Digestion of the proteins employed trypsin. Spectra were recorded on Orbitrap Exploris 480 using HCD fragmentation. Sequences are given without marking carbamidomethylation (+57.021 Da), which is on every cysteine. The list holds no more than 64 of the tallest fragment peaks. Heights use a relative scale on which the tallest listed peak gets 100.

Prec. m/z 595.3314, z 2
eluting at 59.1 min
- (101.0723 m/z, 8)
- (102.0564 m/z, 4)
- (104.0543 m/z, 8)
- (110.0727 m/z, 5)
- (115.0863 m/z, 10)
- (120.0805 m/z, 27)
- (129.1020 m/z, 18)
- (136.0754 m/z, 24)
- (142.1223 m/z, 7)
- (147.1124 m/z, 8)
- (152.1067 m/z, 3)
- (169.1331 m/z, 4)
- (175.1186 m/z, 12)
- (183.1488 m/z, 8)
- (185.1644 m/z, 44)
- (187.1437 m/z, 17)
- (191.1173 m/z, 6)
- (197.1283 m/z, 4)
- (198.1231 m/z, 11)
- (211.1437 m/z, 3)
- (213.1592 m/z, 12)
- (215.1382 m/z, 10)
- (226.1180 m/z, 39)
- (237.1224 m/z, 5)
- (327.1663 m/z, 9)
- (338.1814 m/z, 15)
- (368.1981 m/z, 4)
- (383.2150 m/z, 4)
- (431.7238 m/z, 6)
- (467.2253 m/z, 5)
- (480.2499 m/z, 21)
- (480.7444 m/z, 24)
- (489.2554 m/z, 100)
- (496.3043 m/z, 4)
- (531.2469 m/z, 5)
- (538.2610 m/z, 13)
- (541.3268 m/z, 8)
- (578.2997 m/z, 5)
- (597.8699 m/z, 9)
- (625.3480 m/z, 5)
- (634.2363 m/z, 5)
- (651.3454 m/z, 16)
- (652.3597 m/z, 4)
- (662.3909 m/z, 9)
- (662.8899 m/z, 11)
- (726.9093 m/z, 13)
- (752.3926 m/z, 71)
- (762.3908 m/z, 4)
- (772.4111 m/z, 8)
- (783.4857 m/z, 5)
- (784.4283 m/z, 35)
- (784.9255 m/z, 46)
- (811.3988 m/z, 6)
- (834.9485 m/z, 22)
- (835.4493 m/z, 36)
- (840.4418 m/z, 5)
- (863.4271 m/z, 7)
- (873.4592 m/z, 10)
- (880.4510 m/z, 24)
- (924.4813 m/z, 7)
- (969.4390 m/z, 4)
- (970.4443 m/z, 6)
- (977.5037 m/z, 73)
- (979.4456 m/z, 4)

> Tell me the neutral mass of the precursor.
1188.648 Da, where the mass equals 2 times (m/z − 1.00728).

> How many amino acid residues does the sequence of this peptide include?
Residues: 10.

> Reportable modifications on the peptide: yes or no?
No.

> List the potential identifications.
VIPQTLAEYR
How sure: 0.99

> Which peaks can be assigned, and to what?
- immonium Q, 101.0723
- immonium E, 102.0564
- immonium Y, 136.0754
- y1, 175.1186
- IP-CO internal, 183.1488
- a2, 185.1644
- TL-CO internal, 187.1437
- TL-H2O internal, 197.1283
- PQ-CO internal, 198.1231
- IP internal, 211.1437
- b2, 213.1592
- TL internal, 215.1382
- PQ internal, 226.1180
- PQT internal, 327.1663
- y2, 338.1814
- y7-H2O++, 431.7238
- y3, 467.2253
- y8-H2O++, 480.2499
- y8-NH3++, 480.7444
- y8++, 489.2554
- y4, 538.2610
- y5, 651.3454
- y6, 752.3926
- b8-NH3, 835.4493
- y7-NH3, 863.4271
- y7, 880.4510
- y8, 977.5037